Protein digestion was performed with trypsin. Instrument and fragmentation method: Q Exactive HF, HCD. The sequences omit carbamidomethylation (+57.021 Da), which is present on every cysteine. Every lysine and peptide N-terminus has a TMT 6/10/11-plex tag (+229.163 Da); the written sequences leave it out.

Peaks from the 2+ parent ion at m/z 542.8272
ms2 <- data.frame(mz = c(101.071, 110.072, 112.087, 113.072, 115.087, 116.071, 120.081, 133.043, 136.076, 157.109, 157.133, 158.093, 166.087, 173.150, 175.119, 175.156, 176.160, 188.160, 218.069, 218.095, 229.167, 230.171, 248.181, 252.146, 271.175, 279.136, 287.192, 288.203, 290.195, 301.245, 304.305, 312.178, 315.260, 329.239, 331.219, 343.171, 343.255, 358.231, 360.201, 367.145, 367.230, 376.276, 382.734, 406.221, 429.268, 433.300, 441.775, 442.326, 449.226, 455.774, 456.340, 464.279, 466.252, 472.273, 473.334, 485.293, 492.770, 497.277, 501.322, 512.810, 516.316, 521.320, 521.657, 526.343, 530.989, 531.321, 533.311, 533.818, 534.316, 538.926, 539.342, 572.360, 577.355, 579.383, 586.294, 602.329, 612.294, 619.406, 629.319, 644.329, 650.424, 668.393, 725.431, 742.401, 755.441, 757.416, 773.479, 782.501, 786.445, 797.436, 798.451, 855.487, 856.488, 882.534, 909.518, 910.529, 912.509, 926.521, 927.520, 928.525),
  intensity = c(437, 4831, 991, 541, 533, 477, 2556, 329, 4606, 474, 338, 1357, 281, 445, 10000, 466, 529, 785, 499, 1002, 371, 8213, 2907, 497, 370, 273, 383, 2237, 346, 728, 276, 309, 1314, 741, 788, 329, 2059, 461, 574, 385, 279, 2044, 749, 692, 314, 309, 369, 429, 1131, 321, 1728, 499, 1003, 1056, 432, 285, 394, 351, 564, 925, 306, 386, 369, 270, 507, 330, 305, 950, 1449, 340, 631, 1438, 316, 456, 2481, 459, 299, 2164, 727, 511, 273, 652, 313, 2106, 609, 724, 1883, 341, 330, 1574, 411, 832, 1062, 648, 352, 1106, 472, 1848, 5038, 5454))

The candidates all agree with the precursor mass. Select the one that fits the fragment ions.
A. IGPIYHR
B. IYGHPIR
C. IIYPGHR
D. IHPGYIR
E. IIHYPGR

(C)
Totals of matched b and y ions: 7 for A, 7 for B, 11 for C, 8 for D and 7 for E.

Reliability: 0.98
Identified fragments:
y1 175.119
y2 312.178
y4 466.252
y5 629.319
y6 742.401
b1 343.255
b2 456.340
b3 619.406
b5 773.479
b6 910.529
b6²⁺ 455.774
y1-H2O 157.109
y1-NH3 158.093
y4-NH3 449.226
y5-NH3 612.294
a1 315.260
p-H2O²⁺ 533.818
p-NH3²⁺ 534.316
Imm-H 110.072
Imm-R-NH3 112.087
Imm-Y 136.076
whole tag 230.171